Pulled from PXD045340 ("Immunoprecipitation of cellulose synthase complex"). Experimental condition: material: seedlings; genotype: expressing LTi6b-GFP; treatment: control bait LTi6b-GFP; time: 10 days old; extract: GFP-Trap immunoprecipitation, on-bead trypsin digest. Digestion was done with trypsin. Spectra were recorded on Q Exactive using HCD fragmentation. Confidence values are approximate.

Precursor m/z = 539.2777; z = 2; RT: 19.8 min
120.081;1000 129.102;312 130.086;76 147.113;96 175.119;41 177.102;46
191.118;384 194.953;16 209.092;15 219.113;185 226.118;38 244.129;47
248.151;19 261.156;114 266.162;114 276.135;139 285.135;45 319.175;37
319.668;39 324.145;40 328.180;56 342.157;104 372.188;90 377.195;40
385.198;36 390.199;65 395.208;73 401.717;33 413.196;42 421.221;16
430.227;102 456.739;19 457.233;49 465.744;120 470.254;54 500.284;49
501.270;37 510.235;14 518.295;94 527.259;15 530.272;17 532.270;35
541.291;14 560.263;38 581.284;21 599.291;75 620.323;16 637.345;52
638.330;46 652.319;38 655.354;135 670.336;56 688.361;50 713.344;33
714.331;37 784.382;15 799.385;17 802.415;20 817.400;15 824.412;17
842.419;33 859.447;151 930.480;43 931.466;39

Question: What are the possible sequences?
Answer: FAGFHKENK, confident

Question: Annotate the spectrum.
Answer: 120.08 = immonium F | 191.12 = a2 | 129.10 = y1-H2O | 219.11 = b2 | 859.45 = y7 | 276.14 = b3 | 655.35 = y5 | 465.74 = y8^2+ | 266.16 = HK internal | 261.16 = y2 | 342.16 = GFH internal | 430.23 = y7^2+ | 147.11 = y1 | 518.30 = y4 | 372.19 = y3-H2O | 130.09 = y1-NH3 | 395.21 = HKE internal | 390.20 = y3 | 328.18 = y5^2+ | 470.25 = GFHK internal | 637.35 = y5-H2O | 688.36 = b6 | 500.28 = y4-H2O | 457.23 = y8-NH3^2+ | 244.13 = y2-NH3 | 638.33 = y5-NH3 | 285.14 = FH internal | 930.48 = y8 | 413.20 = AGFH internal | 377.20 = HKE-H2O internal | 319.67 = y5-NH3^2+ | 560.26 = b5 | 319.18 = y5-H2O^2+ | 501.27 = y4-NH3 | 532.27 = a5 | 401.72 = y6^2+ | 842.42 = y7-NH3 | 802.42 = y6 | 456.74 = y8-H2O^2+ | 530.27 = precursor-H2O^2+ | 799.39 = b7-H2O | 421.22 = y7-H2O^2+ | 817.40 = b7

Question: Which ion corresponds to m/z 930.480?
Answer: m/z 930.480: y8, the last 8 residues (AGFHKENK), charge 1+.

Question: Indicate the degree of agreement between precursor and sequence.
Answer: The expected m/z is 539.2774, making the error +0.5 ppm.

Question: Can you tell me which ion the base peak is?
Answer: Assignment for m/z 120.081: immonium F, i.e. the immonium ion of phenylalanine.

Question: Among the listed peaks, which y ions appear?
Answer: y1, y2, y3, y4, y5, y6, y7 and y8.